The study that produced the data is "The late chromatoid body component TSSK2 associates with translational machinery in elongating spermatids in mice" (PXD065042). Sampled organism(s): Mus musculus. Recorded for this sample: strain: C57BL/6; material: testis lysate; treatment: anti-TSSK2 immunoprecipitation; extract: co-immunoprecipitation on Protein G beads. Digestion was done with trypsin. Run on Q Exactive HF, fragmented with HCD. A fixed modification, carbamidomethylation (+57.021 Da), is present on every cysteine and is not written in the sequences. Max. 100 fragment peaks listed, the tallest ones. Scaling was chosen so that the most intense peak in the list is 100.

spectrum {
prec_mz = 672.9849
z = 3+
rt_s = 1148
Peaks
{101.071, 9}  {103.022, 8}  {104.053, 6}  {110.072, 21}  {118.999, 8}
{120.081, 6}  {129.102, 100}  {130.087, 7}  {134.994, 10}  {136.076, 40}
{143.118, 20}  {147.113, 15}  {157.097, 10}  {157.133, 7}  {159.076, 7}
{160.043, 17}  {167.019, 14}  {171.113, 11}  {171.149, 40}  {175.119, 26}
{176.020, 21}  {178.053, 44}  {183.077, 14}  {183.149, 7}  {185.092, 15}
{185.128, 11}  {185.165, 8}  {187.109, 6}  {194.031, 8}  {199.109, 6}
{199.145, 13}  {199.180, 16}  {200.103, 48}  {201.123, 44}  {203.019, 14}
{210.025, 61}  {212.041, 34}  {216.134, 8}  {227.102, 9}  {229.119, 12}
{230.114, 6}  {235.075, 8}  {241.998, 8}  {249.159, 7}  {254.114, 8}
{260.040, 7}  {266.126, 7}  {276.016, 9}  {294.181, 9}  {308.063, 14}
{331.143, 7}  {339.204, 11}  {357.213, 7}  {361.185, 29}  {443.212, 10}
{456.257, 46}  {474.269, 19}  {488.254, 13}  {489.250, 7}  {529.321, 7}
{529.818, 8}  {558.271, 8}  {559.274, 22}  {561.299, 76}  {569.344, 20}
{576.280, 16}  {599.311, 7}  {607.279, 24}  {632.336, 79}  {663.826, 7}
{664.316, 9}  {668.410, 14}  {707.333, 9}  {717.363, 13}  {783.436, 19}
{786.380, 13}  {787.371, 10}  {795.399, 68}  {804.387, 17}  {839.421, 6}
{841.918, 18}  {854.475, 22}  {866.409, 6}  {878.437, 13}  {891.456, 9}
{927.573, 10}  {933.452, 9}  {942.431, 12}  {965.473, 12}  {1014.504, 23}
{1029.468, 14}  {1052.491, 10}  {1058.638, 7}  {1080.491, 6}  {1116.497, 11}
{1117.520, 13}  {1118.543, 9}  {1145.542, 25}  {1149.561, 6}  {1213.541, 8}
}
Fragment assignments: y1 +R at 175.119, y3 +GE at 361.185, y4 +L at 474.269, y5 +S at 561.299, y6 +A at 632.336, y7 +Y at 795.399, y8 +M(ox) at 942.431, y9 +S at 1029.468, y10 +S at 1116.497, y11 +P at 1213.541, y11^2 at 607.279, b2 +DI at 229.119, b3 +K at 357.213, b4 +M at 488.254, b6 +TQ at 717.363, b7 +S at 804.387, y4-H2O at 456.257, y8-CH4SO at 878.437, y9-CH4SO at 965.473, y11-CH4SO at 1149.561, b3-H2O at 339.204, b7-H2O at 786.380, b7-NH3 at 787.371, a2 at 201.123, internal KMTQ at 489.250, Imm-Q at 101.071, Imm-M at 104.053, Imm-Y at 136.076
Matches:
- DIKMTQSPSSM(ox)YASLGER - 99%
PTMs: oxidation on M11
Chemical formula: C83H137N23O31S2
Cleavages seen: 14 of 17
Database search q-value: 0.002
Termini: one end was not made by the enzyme